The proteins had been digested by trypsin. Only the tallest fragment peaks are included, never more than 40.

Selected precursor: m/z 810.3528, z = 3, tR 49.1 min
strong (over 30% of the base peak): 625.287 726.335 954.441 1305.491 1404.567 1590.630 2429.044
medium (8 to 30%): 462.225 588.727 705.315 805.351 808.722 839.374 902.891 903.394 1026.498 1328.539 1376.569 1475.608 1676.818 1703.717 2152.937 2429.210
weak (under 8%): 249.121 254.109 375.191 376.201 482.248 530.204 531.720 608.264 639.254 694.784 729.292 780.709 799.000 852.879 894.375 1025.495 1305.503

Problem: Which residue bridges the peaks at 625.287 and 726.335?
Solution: Gap 101.048: threonine (T), residue mass 101.048.

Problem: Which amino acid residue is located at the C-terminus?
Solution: That is lysine (K).

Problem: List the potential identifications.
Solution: FEC[+57.0215]ATDHLSDEVADITYSNNK
Match confidence: 0.99
Also possible: none close

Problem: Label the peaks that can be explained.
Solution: 375.191 is y3+, 462.225 is y4+, 625.287 is y5+, 726.335 is y6+, 954.441 is y8+, 1025.495 is y9+, 2152.937 is y19+, 588.727 is b10++, 1305.503 is b11+, 1404.567 is b12+, 1475.608 is b13+, 1590.630 is b14+, 1703.717 is b15+, 902.891 is b16++, 608.264 is y5-NH3+, 729.292 is b13-H2O++, 249.121 is a2+, 1376.569 is a12+, 2429.044 is prec+, 903.394 is b16++ 13C